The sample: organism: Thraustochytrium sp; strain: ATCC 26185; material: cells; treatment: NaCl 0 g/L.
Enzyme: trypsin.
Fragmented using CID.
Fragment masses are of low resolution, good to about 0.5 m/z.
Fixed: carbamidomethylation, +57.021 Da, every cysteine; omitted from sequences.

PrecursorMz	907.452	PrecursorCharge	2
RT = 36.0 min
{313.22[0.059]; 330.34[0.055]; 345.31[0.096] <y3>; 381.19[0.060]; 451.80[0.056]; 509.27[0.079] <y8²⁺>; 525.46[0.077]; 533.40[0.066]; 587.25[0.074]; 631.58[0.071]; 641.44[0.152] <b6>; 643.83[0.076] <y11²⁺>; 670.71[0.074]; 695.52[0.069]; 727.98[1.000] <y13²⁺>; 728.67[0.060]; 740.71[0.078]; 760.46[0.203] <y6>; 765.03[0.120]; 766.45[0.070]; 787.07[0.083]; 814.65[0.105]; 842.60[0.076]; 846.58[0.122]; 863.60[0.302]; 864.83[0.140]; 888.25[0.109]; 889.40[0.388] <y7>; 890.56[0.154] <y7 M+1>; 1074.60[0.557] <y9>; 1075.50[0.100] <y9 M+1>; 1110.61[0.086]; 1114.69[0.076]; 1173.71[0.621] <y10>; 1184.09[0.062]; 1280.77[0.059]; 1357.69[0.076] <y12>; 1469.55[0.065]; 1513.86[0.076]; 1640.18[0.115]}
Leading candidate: MLDPAIVGQEHYDVAR, 99%
PTMs: none; Monoisotopic mass: 1812.8829 Da; Matched intensity: 59%; Measured neutral mass: 1812.889 Da; Order not fixed by the main ion series: M1-D3, H11-D13, V14-R16